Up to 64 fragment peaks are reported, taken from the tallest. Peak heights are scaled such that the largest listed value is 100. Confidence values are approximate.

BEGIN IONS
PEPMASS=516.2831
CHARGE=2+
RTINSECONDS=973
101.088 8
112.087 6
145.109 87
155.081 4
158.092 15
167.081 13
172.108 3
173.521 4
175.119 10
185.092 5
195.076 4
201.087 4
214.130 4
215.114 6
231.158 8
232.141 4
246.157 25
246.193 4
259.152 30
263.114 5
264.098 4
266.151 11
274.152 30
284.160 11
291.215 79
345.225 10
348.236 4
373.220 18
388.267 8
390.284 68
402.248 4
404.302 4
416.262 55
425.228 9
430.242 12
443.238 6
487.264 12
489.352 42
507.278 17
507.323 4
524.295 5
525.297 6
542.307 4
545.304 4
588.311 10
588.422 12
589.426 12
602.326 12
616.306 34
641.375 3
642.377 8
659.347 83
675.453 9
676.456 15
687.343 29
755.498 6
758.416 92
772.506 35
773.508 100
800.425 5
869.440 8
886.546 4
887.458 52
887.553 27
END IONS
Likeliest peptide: [+144.1021]-EVGGEALGR [near certain, 99%]
Mods: an iTRAQ 4-plex tag on the N-terminus
Elemental formula: C40[13C]3H74N13[15N]O15
Mass error: -1.2 ppm
Explained intensity: 47%
Bonds covered: 8 of 8
Residues the ladder does not order: none
What each peak is: 175.119 = y1 | 232.141 = y2 | 345.225 = y3 | 416.262 = y4 | 545.304 = y5 | 602.326 = y6 | 659.347 = y7 | 758.416 = y8 | 274.152 = b1 | 373.220 = b2 | 430.242 = b3 | 487.264 = b4 | 616.306 = b5 | 687.343 = b6 | 800.425 = b7 | 158.092 = y1-NH3 | 214.130 = y2-H2O | 215.114 = y2-NH3 | 246.157 = a1 | 402.248 = a3 | 588.311 = a5 | 507.278 = prec-H2O^2+ | 112.087 = imm. R-NH3 | 145.109 = whole tag

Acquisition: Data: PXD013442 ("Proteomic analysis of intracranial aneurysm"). The sample derives from Homo sapiens. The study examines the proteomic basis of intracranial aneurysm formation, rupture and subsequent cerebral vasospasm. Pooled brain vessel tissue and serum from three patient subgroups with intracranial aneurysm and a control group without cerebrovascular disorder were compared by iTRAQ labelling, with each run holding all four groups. The sample: material: brain vessel tissue; groups in itraq mix: control and three intracranial aneurysm subgroups (pooled). Digestion: trypsin. MS2 spectra: HCD, acquired on LTQ Orbitrap.